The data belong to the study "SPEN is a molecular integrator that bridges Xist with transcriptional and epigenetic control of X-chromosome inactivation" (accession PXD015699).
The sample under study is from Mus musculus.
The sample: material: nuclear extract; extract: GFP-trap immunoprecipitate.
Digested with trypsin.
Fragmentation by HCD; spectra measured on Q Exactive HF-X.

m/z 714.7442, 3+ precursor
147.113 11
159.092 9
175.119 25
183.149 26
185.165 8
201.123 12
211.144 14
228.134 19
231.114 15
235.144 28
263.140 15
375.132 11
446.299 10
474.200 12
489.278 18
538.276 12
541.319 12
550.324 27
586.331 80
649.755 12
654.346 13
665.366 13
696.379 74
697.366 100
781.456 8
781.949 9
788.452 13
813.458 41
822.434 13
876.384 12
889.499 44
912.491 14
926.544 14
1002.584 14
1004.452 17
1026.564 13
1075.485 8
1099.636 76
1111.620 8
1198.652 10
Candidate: LNGQGLVFTLPLTDQVSVIK
How sure: probable, 90%
Monoisotopic mass: 2141.2096 Da; Explained intensity: 31%; Cleavages seen: 7 of 19; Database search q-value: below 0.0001; Protein: Splicing factor 3A subunit 1 (Sf3a1, Q8K4Z5); Protein positions: 720-739; Protein's organism: Mus musculus; Stretches of unproven order: L1-N2, G3-L10, D14-V16, S17-I19
Fragment matches: 147.113 -> y1; 228.134 -> b2; 446.299 -> y4; 541.319 -> y10-H2O++; 550.324 -> y10++; 654.346 -> internal PLTDQV; 665.366 -> b7-NH3; 788.452 -> y7; 889.499 -> y8; 912.491 -> b9-H2O; 1002.584 -> y9; 1026.564 -> b10-NH3; 1099.636 -> y10